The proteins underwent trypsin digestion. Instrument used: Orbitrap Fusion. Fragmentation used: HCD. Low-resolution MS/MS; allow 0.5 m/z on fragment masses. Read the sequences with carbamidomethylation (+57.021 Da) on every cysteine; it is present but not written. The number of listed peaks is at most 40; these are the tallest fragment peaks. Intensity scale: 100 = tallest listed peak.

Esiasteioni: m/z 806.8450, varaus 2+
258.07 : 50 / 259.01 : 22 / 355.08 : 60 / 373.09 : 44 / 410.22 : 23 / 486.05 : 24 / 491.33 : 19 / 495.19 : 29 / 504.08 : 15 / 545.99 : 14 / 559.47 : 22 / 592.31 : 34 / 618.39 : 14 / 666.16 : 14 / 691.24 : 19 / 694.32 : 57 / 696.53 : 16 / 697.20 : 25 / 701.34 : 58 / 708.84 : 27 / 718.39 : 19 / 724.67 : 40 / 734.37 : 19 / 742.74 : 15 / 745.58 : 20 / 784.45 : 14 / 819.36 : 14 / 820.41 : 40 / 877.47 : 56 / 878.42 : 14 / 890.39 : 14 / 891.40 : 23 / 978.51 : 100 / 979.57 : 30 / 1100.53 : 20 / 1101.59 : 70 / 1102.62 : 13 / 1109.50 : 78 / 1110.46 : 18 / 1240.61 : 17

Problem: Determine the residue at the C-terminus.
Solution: Lysine, written K.

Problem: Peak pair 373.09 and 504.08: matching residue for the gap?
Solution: Subtraction gives 130.99, which matches the residue mass of methionine (M) (131.04).

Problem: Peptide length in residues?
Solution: Number of residues: 14.

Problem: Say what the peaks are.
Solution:
978.51	y9
1109.50	y10
355.08	b3-H2O
877.47	y8
373.09	b3
820.41	y7
592.31	y5
979.57	y9 isotope
486.05	b4-H2O
718.39	b6-H2O
491.33	y4
691.24	y6
1110.46	y10 isotope
1240.61	y11
504.08	b4
878.42	y8 isotope

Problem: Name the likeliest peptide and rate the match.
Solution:
1) EENMMTGEVTSEQK, 99%

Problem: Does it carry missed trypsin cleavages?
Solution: There are none.

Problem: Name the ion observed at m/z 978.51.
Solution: At m/z 978.51: y9, corresponding to the last 9 residues (TGEVTSEQK), charge 1+.